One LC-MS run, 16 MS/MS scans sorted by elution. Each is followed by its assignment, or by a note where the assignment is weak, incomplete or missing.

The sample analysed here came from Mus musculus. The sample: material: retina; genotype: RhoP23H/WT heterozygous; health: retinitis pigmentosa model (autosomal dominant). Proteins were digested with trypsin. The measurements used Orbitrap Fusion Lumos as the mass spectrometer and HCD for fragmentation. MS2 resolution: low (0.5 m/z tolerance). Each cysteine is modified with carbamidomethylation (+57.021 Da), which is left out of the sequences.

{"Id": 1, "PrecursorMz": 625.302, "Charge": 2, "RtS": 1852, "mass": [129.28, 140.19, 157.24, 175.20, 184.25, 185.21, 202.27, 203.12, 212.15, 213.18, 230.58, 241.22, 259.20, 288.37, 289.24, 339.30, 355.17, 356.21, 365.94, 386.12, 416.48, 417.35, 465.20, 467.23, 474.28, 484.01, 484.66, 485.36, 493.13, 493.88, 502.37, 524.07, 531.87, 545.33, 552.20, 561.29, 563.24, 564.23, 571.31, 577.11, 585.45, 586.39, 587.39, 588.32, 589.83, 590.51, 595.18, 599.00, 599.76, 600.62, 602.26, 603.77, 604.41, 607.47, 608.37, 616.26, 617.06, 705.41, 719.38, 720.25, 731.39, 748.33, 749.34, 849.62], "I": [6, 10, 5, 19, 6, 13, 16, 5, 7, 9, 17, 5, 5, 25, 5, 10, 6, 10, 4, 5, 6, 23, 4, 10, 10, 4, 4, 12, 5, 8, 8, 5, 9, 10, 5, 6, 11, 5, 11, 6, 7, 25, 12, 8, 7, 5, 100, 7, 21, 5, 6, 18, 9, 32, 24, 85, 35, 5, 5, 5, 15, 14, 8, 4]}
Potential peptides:
  QTGNTCK[Carbamyl]ELR (confidence 0.90)
Fragment matches: 175.20 (y1), 288.37 (y2), 417.35 (y3), 748.33 (y5), 849.62 (y6), 502.37 (b5), 157.24 (y1-H2O), 571.31 (y4-NH3), 731.39 (y5-NH3), 212.15 (b2-H2O), 213.18 (b2-NH3), 485.36 (b5-NH3), 202.27 (a2), 259.20 (a3), 616.26 (precursor-H2O++), 749.34 (y5 isotope)

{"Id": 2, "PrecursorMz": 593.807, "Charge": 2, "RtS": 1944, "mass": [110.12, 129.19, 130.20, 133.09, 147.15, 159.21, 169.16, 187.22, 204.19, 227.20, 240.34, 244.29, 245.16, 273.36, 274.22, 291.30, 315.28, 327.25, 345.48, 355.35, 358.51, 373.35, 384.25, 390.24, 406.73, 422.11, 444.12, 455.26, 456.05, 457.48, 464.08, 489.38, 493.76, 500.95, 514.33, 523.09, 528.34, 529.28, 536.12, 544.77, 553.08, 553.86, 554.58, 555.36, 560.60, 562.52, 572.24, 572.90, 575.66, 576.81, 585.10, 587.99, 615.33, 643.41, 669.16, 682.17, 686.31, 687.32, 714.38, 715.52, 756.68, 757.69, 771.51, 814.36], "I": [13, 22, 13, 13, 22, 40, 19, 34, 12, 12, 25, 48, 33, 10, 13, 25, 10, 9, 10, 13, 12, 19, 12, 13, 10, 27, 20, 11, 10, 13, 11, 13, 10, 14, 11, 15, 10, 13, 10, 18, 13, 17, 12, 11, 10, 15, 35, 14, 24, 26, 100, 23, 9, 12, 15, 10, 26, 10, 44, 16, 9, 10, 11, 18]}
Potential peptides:
  VSADGAAK[Carbamyl]AEPK (confidence 0.75)
  another sequence or form (confidence 0.25)
Fragment matches: 147.15 (y1), 244.29 (y2), 444.12 (y4), 615.33 (y5), 686.31 (y6), 187.22 (b2), 572.24 (b7), 129.19 (y1-H2O), 169.16 (b2-H2O), 159.21 (a2), 373.35 (y3 or b4), 814.36 (y8 or b9), 585.10 (precursor-H2O++), 687.32 (y6 isotope)

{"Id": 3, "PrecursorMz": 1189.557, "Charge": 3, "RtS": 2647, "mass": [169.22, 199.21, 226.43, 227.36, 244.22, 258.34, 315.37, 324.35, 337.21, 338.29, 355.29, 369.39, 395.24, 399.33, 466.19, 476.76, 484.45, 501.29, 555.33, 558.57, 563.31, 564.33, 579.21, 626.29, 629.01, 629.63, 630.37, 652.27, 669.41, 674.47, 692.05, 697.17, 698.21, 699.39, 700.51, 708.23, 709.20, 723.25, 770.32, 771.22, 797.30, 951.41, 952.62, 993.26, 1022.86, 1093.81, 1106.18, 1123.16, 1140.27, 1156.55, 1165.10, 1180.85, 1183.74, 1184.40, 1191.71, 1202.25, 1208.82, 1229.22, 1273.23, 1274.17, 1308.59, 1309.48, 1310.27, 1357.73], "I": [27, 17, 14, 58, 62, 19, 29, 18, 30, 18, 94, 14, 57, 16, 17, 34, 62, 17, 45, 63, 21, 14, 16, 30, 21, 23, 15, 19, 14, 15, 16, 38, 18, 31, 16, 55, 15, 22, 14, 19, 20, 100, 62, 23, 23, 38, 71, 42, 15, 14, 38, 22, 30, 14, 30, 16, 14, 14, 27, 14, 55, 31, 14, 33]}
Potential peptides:
  AEPEKSEGAAEEQPEPAPAPEQEAAAPGPAAGGEAPK isolated at M+1 (confidence 0.35)
  AEPEKSEGAAEEQPEPAPAPEQ[Deamidated]EAAAPGPAAGGEAPK (confidence 0.30)
  AEPEKSEGAAEEQ[Deamidated]PEPAPAPEQEAAAPGPAAGGEAPK (confidence 0.15)
  another sequence or form (confidence 0.20)
Fragment matches (first sequence): 244.22 (y2), 315.37 (y3), 501.29 (y5), 558.57 (y6), 629.63 (y7), 1022.86 (y12), 1093.81 (y13), 555.33 (b5), 399.33 (y9++ or a4), 951.41 (y11 or b19-H2O++)

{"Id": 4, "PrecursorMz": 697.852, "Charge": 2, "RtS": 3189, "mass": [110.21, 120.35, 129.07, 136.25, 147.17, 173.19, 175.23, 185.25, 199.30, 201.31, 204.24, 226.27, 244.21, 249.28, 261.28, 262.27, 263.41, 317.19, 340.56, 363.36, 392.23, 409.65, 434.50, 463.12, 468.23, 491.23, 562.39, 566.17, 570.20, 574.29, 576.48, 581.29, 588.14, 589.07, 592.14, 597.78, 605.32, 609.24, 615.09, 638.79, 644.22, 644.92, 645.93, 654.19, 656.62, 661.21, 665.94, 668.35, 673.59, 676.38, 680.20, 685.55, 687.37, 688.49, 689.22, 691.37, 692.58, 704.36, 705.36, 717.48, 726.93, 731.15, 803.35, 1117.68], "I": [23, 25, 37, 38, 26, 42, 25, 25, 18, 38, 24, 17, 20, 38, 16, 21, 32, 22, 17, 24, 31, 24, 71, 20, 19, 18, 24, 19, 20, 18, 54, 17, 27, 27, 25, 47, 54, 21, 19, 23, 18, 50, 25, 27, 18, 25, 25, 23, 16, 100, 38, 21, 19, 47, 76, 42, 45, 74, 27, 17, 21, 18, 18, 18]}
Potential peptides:
  SLM[Oxidation]DEVVK[Carbamyl]ATSR (confidence 0.90)
Fragment matches: 175.23 (y1), 262.27 (y2), 363.36 (y3), 434.50 (y4), 605.32 (y5), 704.36 (y6), 803.35 (y7), 597.78 (y10++), 201.31 (b2), 463.12 (b4), 592.14 (b5), 691.37 (b6), 244.21 (y2-H2O), 687.37 (y6-NH3), 574.29 (b5-H2O), 173.19 (a2), 689.22 (precursor-H2O++), 705.36 (y6 isotope)

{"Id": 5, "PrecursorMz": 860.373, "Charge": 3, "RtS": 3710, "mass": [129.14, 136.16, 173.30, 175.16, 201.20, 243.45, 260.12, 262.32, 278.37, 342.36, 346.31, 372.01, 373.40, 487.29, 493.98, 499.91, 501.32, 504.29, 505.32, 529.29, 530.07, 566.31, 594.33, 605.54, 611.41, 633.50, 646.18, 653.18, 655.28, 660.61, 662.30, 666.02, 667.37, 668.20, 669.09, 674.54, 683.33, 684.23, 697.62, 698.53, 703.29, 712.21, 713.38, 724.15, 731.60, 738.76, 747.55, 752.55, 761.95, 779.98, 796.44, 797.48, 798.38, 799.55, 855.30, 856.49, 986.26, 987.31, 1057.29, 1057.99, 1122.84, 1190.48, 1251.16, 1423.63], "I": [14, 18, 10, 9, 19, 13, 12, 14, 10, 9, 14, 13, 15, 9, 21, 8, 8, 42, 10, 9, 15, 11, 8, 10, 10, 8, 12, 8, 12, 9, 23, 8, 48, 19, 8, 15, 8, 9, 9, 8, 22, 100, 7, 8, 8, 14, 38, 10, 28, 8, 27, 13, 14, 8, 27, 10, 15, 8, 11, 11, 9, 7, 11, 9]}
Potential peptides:
  VTYMVHDFEEGGGVAMGMYNQDK isolated at M+1 (confidence 0.65)
  another sequence or form (confidence 0.35)
Fragment matches: 262.32 (y2), 504.29 (y4), 667.37 (y5), 798.38 (y6), 855.30 (y7), 493.98 (y8++), 529.29 (y9++), 201.20 (b2), 594.33 (b5), 683.33 (b12++), 712.21 (b13++), 129.14 (y1-H2O), 487.29 (y4-NH3), 346.31 (b3-H2O), 674.54 (b12-H2O++), 752.55 (b14-H2O++), 566.31 (a5), 655.28 (b11++ or y13-H2O++), 136.16 (immonium Y), 505.32 (y4 isotope), 668.20 (y5 isotope), 799.55 (y6 isotope), 856.49 (y7 isotope)

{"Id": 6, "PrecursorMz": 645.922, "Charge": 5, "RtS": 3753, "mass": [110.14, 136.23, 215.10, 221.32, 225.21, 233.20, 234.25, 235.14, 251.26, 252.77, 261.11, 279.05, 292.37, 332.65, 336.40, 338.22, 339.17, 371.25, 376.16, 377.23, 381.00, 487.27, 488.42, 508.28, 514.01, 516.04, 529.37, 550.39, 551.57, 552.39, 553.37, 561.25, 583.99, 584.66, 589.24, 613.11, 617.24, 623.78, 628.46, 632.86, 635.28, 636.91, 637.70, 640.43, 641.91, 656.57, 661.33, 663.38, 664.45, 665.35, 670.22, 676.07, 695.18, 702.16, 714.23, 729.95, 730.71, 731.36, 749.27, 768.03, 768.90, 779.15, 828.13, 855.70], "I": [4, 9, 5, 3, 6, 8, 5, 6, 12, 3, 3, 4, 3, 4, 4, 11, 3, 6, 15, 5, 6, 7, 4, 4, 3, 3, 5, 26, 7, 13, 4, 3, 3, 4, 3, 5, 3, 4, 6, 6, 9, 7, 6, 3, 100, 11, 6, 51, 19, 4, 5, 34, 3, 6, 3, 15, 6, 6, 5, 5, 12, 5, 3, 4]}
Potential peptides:
  HSLPDLPYDYGALEPHIN[Deamidated]AQIMQLHHSK (confidence 0.50)
  HSLPDLPYDYGALEPHINAQIMQLHHSK isolated at M+1 (confidence 0.20)
  HSLPDLPYDYGALEPHINAQ[Deamidated]IMQLHHSK (confidence 0.15)
Fragment matches (first sequence): 371.25 (y3), 508.28 (y4), 828.13 (y14++), 676.07 (y18+++), 225.21 (b2), 338.22 (b3), 550.39 (b5), 663.38 (b6), 552.39 (y14+++ or y9-H2O++), 656.57 (b12-H2O++ or y17+++), 136.23 (immonium Y), 551.57 (b5 isotope), 664.45 (b6 isotope)

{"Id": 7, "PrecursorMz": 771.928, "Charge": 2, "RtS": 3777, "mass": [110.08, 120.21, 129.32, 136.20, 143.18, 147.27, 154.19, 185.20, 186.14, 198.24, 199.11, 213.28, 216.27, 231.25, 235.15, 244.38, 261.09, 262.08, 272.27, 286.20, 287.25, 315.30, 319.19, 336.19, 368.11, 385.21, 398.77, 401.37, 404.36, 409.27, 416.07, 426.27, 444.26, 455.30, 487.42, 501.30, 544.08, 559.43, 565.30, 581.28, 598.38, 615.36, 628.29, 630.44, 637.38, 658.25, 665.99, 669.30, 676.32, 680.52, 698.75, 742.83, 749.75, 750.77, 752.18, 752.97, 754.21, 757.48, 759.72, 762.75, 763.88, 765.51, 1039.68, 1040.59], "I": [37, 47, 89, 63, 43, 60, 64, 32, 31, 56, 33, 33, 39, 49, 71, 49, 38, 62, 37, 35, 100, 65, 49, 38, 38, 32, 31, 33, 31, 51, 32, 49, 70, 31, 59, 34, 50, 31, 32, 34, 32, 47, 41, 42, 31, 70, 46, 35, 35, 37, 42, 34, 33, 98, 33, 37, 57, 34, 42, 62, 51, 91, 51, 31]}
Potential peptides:
  ASGVEGADVVK[Carbamyl]LLNK (confidence 0.85)
  another sequence or form (confidence 0.15)
Fragment matches: 147.27 (y1), 261.09 (y2), 487.42 (y4), 757.48 (y6), 216.27 (b3), 315.30 (b4), 444.26 (b5), 501.30 (b6), 426.27 (b5-H2O)

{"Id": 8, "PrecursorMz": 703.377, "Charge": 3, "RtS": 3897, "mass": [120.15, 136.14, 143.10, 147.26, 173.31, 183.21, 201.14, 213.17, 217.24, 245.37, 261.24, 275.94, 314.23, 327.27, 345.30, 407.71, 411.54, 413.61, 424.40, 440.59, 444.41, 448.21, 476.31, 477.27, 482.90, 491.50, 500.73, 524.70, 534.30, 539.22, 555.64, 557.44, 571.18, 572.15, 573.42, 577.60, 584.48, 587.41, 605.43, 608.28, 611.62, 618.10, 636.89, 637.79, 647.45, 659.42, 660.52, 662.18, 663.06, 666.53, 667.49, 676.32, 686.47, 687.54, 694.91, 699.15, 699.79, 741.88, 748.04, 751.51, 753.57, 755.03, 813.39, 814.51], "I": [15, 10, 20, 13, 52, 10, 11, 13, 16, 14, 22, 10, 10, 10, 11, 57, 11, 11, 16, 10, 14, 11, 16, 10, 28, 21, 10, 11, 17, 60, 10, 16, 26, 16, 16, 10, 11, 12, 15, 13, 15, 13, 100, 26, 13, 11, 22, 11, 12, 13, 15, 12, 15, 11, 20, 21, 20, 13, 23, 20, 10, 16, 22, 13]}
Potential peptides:
  TVPLAGHVGFDSLPDQLVNK isolated at M+1 (confidence 0.25)
  another sequence or form (confidence 0.75)
Fragment matches: 147.26 (y1), 261.24 (y2), 201.14 (b2), 539.22 (b6), 676.32 (b7), 173.31 (a2), 407.71 (y7++ or b9-H2O++), 813.39 (y7 or y15++), 120.15 (immonium F)

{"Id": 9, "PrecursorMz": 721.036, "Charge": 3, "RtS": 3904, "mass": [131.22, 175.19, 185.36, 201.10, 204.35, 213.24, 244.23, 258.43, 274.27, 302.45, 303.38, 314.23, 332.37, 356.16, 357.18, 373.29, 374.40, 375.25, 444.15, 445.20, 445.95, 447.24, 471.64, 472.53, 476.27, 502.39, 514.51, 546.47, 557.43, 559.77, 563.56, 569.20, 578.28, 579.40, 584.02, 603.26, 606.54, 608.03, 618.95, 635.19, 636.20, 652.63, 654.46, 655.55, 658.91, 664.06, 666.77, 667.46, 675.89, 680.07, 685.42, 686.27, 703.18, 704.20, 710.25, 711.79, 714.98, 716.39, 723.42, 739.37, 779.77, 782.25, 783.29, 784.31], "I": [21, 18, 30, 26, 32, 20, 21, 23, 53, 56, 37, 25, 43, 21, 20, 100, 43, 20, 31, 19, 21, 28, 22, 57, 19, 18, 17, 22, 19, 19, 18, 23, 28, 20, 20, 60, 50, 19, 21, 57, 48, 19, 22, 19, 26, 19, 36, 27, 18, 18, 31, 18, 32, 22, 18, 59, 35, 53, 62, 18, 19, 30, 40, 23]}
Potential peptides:
  LCVGVRPGECFGLLGVN[Deamidated]GAGK (confidence 0.95)
Fragment matches: 204.35 (y2), 332.37 (y4), 447.24 (y5), 546.47 (y6), 603.26 (y7), 302.45 (y7++), 716.39 (y8), 444.15 (y10++), 274.27 (b2), 373.29 (b3), 685.42 (b6), 666.77 (b12++), 723.42 (b13++), 314.23 (y4-H2O), 686.27 (b6 isotope)

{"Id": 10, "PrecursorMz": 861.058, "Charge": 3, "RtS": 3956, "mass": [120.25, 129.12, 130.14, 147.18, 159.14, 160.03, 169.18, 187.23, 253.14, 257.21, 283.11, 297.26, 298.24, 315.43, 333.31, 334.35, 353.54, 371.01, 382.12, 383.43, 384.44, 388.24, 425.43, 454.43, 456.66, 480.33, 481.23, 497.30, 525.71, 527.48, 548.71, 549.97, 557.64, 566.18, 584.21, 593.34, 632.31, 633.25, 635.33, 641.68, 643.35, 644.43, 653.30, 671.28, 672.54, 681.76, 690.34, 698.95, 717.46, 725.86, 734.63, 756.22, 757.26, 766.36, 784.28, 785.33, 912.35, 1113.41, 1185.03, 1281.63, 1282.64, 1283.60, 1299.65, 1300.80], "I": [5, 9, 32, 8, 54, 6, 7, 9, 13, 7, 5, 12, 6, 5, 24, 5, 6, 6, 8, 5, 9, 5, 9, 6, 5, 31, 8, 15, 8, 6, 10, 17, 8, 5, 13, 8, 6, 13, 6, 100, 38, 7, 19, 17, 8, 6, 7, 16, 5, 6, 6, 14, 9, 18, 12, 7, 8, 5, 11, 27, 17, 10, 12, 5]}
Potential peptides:
  DHEDSSLQWSNPAQQTLYFGEK isolated at M+1 (confidence 0.55)
  DHEDSSLQWSN[Deamidated]PAQQTLYFGEK (confidence 0.20)
  DHEDSSLQWSNPAQQ[Deamidated]TLYFGEK (confidence 0.05)
  DHEDSSLQWSNPAQ[Deamidated]QTLYFGEK (confidence 0.05)
Fragment matches (first sequence): 147.18 (y1), 333.31 (y3), 480.33 (y4), 643.35 (y5), 1113.41 (y9), 1281.63 (y11), 641.68 (y11++), 253.14 (b2), 382.12 (b3), 497.30 (b4), 584.21 (b5), 671.28 (b6), 784.28 (b7), 912.35 (b8), 456.66 (b8++), 549.97 (b9++), 1299.65 (b11), 734.63 (b13++), 129.12 (y1-H2O), 130.14 (y1-NH3), 566.18 (b5-H2O), 653.30 (b6-H2O), 766.36 (b7-H2O), 756.22 (y6 or a7), 120.25 (immonium F), 159.14 (immonium W), 481.23 (y4 isotope), 644.43 (y5 isotope), 785.33 (b7 isotope), 1282.64 (y11 isotope), 1300.80 (b11 isotope)

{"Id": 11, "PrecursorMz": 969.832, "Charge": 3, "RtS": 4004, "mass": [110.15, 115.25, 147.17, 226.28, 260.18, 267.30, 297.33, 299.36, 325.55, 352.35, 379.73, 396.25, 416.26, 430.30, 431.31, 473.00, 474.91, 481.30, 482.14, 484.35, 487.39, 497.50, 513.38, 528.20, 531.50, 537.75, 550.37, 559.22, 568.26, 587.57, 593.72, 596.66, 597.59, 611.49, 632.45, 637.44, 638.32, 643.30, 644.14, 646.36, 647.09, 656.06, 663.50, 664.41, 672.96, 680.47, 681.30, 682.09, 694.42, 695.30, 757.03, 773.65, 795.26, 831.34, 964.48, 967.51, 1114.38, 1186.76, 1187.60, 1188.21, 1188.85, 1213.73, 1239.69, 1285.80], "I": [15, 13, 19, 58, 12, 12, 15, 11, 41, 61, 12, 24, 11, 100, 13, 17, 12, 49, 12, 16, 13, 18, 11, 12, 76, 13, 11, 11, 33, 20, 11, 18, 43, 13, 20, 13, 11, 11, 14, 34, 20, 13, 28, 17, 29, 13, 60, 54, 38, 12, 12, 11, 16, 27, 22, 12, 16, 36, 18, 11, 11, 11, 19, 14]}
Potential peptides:
  VDHESLNATPQVAMQVLEIHYTPSVK isolated at M+1 (confidence 0.85)
  another sequence or form (confidence 0.15)
Fragment matches: 147.17 (y1), 430.30 (y4), 531.50 (y5), 694.42 (y6), 831.34 (y7), 416.26 (y7++), 473.00 (y8++), 1186.76 (y10), 1285.80 (y11), 1213.73 (y22++), 352.35 (b3), 481.30 (b4), 568.26 (b5), 795.26 (b7), 967.51 (b9), 484.35 (b9++), 646.36 (b12++), 1188.85 (b21++), 513.38 (y5-H2O), 672.96 (b13-H2O++), 681.30 (b6 or y18+++), 110.15 (immonium H), 431.31 (y4 isotope), 482.14 (b4 isotope), 695.30 (y6 isotope), 1187.60 (y10 isotope)

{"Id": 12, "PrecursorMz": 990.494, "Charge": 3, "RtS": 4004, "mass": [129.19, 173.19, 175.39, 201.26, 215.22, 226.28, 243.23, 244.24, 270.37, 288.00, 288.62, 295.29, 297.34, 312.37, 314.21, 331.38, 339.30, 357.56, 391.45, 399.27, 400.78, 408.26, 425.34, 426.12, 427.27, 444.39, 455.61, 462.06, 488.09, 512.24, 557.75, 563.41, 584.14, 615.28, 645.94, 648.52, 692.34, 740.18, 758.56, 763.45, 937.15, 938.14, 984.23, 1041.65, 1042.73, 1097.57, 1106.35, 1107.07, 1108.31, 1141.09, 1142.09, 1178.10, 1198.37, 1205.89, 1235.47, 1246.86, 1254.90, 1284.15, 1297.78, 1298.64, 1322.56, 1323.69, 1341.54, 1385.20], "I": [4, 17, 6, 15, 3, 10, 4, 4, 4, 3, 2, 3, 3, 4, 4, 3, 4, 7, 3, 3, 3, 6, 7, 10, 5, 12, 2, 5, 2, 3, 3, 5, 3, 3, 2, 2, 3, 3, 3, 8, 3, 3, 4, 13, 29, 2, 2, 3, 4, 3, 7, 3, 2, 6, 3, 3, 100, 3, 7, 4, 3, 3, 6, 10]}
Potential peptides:
  SLSSSPQAQ[Deamidated]PPRPAELSDEEVAELFQR (confidence 0.50)
  SLSSSPQAQPPRPAELSDEEVAELFQR isolated at M+1 (confidence 0.20)
  another sequence or form (confidence 0.30)
The 1 Da shift has two readings: isotope or deamidation.
Fragment matches (first sequence): 563.41 (y4), 692.34 (y5), 763.45 (y6), 1322.56 (y11), 1142.09 (y20++), 1254.90 (y22++), 1385.20 (y25++), 201.26 (b2), 758.56 (b8), 173.19 (a2), 444.39 (b5-H2O or b9++)

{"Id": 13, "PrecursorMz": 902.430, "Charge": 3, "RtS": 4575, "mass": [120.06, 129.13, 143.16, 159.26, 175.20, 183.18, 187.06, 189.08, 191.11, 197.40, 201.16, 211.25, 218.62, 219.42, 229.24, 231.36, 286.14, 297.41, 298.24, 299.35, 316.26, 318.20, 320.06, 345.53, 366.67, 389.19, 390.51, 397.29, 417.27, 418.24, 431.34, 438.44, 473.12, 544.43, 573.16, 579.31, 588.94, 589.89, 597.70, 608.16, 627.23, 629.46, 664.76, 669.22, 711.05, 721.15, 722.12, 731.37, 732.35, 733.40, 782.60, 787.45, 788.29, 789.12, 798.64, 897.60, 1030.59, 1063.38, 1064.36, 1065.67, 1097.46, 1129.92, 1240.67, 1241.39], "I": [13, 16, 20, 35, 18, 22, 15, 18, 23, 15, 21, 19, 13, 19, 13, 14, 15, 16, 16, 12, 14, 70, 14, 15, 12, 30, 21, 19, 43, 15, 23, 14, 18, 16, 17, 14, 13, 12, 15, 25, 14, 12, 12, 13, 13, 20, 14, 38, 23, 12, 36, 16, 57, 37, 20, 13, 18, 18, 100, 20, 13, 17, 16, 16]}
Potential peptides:
  ITGTNAEVMPAQWEFQ[Deamidated]IGPCEGIR (confidence 0.10)
  ITGTN[Deamidated]AEVMPAQWEFQIGPCEGIR (confidence 0.10)
  ITGTNAEVMPAQWEFQIGPCEGIR isolated at M+1 (confidence 0.05)
  another sequence or form (confidence 0.75)
Fragment matches (first sequence): 175.20 (y1), 731.37 (y6), 788.29 (y7), 1030.59 (y9), 120.06 (immonium F), 159.26 (immonium W), 732.35 (y6 isotope), 789.12 (y7 isotope)

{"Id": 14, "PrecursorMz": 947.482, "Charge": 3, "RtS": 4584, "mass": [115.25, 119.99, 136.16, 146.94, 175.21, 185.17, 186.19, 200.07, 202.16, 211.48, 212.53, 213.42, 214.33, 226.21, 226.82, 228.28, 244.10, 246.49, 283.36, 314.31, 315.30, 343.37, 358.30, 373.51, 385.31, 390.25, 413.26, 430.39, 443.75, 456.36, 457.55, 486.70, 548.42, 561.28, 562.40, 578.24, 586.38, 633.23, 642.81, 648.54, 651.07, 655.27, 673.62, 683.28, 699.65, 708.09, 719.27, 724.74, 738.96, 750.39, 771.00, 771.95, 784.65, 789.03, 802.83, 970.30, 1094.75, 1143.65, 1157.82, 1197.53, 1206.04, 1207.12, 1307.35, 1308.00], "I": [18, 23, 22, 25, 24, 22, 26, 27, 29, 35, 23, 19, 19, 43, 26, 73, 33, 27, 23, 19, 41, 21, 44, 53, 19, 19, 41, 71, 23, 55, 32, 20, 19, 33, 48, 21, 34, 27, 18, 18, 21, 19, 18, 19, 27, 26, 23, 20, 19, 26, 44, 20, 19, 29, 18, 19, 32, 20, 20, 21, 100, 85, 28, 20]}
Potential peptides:
  LNSDPQFVLAQN[Deamidated]VGTTHDLLDICLR (confidence 0.30)
  LNSDPQFVLAQ[Deamidated]NVGTTHDLLDICLR (confidence 0.20)
  LNSDPQFVLAQNVGTTHDLLDICLR isolated at M+1 (confidence 0.15)
  another sequence or form (confidence 0.35)
Fragment matches (first sequence): 175.21 (y1), 561.28 (y4), 578.24 (y9++), 586.38 (y15+++), 1157.82 (y20++), 1206.04 (y21++), 1307.35 (y23++), 228.28 (b2), 315.30 (b3), 430.39 (b4), 655.27 (b6), 970.30 (b18++), 413.26 (b4-NH3), 784.65 (b15-H2O++ or b7-H2O), 1197.53 (b22++ or y21-H2O++), 119.99 (immonium F)

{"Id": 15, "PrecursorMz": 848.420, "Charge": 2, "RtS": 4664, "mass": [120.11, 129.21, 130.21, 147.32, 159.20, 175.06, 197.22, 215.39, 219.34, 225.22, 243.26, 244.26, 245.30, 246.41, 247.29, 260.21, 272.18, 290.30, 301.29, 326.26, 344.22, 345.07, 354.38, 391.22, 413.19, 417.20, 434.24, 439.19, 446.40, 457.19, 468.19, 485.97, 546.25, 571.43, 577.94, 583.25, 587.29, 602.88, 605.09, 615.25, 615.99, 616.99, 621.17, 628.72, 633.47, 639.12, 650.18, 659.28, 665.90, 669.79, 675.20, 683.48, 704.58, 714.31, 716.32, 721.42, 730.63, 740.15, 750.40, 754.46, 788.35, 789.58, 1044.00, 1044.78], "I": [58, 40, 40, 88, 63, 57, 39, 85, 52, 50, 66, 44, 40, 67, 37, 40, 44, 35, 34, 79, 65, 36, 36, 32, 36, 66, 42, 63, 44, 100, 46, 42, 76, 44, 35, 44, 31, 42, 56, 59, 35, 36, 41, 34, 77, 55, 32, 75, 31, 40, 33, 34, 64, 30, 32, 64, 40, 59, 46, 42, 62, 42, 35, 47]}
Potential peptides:
  ELENFFQELEK[Carbamyl]AR (confidence 0.90)
Fragment matches: 175.06 (y1), 417.20 (y3), 546.25 (y4), 659.28 (y5), 788.35 (y6), 468.19 (b4-H2O), 615.25 (b5-H2O), 344.22 (a3), 120.11 (immonium F)

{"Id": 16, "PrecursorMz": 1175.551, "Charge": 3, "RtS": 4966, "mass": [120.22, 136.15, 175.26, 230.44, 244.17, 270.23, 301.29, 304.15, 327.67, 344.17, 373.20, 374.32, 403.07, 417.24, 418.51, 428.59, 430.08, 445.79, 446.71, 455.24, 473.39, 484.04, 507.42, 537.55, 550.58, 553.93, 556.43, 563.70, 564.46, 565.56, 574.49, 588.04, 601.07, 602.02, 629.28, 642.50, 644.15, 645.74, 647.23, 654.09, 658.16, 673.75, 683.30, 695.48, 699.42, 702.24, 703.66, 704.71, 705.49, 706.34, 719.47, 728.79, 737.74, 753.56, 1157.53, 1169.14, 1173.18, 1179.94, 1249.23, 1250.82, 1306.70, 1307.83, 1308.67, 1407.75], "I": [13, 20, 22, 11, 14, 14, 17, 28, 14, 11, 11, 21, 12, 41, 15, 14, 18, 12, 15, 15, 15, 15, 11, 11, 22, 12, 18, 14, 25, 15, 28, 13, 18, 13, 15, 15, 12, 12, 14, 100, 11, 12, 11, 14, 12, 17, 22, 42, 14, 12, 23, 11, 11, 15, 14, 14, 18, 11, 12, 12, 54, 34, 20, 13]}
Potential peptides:
  GTETGQYLAMDTEGLLYGSQTPNEECLFLER isolated at M+2 (confidence 0.90)
Fragment matches: 175.26 (y1), 304.15 (y2), 417.24 (y3), 564.46 (y4), 484.04 (y7++), 1306.70 (y10), 654.09 (y10++), 1407.75 (y11), 704.71 (y11++), 574.49 (b6), 1157.53 (b22++), 270.23 (b3-H2O), 556.43 (b6-H2O), 719.47 (b7-H2O), 1169.14 (precursor-H2O+++), 120.22 (immonium F), 136.15 (immonium Y), 1307.83 (y10 isotope)